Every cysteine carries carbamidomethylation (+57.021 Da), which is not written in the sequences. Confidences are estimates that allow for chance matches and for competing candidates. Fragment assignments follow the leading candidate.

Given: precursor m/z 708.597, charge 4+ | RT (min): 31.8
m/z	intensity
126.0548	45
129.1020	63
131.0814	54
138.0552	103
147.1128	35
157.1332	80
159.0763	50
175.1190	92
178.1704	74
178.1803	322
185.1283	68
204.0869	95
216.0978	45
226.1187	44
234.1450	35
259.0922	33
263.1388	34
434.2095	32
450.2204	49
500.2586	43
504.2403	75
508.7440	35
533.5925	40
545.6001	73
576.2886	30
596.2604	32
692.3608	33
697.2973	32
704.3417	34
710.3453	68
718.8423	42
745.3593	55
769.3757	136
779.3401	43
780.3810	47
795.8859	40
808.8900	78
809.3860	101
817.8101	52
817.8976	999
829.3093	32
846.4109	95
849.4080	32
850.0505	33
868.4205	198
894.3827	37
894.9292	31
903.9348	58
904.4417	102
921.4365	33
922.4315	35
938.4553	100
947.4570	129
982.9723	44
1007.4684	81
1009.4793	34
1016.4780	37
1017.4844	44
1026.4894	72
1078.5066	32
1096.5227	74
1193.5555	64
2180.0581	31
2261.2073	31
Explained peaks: 175.1190 is y1 +R; 500.2586 is y4 +STH; 745.3593 is y7 +GST; 846.4109 is y8 +T; 1193.5555 is y11 +PYS; 718.8423 is y13++ +SR; 769.3757 is y14++ +T; 817.8976 is y15++ +P; 545.6001 is y15+++; 903.9348 is y17++ +AT; 947.4570 is y18++ +S; 982.9723 is y19++ +A; 1026.4894 is y20++ +S; 850.0505 is y24+++; 185.1283 is b2 +LA; 780.3810 is b7; 434.2095 is b8++ +S; 938.4553 is b9 +A; 1096.5227 is b11 +SA; 868.4205 is b17++; 808.8900 is y15-H2O++; 809.3860 is y15-NH3++; 894.9292 is y17-H2O++; 1017.4844 is y20-H2O++; 849.4080 is b8-H2O; 921.4365 is b9-NH3; 1007.4684 is b10-H2O; 504.2403 is b10-H2O++; 1078.5066 is b11-H2O; 157.1332 is a2; 704.3417 is prec-NH3++++; 131.0814 is internal AS-CO; 159.0763 is internal AS; 904.4417 is y17++ iso1
Assignment: LAVCHQASASATPTSRPYSTGSTSTHR (99%)
Modifications: only the fixed ones
Chemical formula: C116H187N39O42S
Calculated monoisotopic mass: 2830.3417 Da
Matched intensity: 67%
Cleavages seen: 16 of 26
Protein: Mitochondrial glutamate carrier 2 (Slc25a18, Q9DB41)
Location: 141-167
Protein's organism: Mus musculus
Stretches of unproven order: L1-A2, C4-A7, S15-R16, Y18-S19, G21-T23, S24-H26

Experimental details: The sample: organism: Mus musculus; material: brain; treatment: hexosaminidase. Protein cleavage by trypsin. The mass spectrometer used was Orbitrap Fusion Lumos, with HCD as the fragmentation method.